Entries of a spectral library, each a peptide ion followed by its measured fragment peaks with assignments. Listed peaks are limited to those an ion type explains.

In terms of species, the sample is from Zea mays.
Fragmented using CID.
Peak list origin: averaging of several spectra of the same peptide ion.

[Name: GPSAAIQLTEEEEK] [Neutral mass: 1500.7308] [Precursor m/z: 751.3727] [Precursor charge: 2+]
Peak: 313.182, Intensity: 18 = int AIQ | Peak: 366.173, Intensity: 53 = b5-H2O+ | Peak: 469.264, Intensity: 19 = a6+ | Peak: 497.265, Intensity: 60 = b6+ | Peak: 625.321, Intensity: 36 = b7+
Peak: 663.274, Intensity: 43 = y5+ | Peak: 721.385, Intensity: 15 = b8-NH3+ | Peak: 738.407, Intensity: 40 = b8+ | Peak: 742.358, Intensity: 36 = parent-H2O++ | Peak: 764.321, Intensity: 57 = y6+
Peak: 839.443, Intensity: 17 = b9+ | Peak: 877.405, Intensity: 100 = y7+ | Peak: 1005.462, Intensity: 90 = y8+ | Peak: 1118.545, Intensity: 82 = y9+ | Peak: 1189.586, Intensity: 47 = y10+
Peak: 1347.661, Intensity: 15 = y12+
Match probability: 99%